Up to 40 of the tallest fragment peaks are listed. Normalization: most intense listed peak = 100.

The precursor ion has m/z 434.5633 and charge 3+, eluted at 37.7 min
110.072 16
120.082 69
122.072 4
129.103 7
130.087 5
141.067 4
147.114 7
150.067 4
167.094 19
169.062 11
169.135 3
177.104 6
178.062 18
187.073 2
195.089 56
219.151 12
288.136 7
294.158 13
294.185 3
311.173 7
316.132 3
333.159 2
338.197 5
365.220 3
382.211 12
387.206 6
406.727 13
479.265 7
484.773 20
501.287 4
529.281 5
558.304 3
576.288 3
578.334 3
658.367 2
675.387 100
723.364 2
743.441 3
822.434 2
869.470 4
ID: EGFVGHPVNAFK
Match probability: 99%
Monoisotopic mass: 1300.6564 Da; Share of listed intensity explained: 83%; Species: Homo sapiens; Stretches of unproven order: E1-G2
Explained peaks: immonium H = 110.072 | immonium F = 120.082 | y1-H2O = 129.103 | y1-NH3 = 130.087 | y1 = 147.114 | int GH-CO = 167.094 | b2-H2O = 169.062 | b2 = 187.073 | int GH = 195.089 | int VGH = 294.158 | y2 = 294.185 | int PVN = 311.173 | b3-H2O = 316.132 | int NAF = 333.159 | y6++ = 338.197 | y3 = 365.220 | int PVNA = 382.211 | y7++ = 406.727 | y4 = 479.265 | y9++ = 484.773 | int PVNAF = 529.281 | y10++ = 558.304 | y5 = 578.334 | y6-NH3 = 658.367 | y6 = 675.387 | y8 = 869.470

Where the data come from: organism=Homo sapiens. Fragmentation technique: HCD.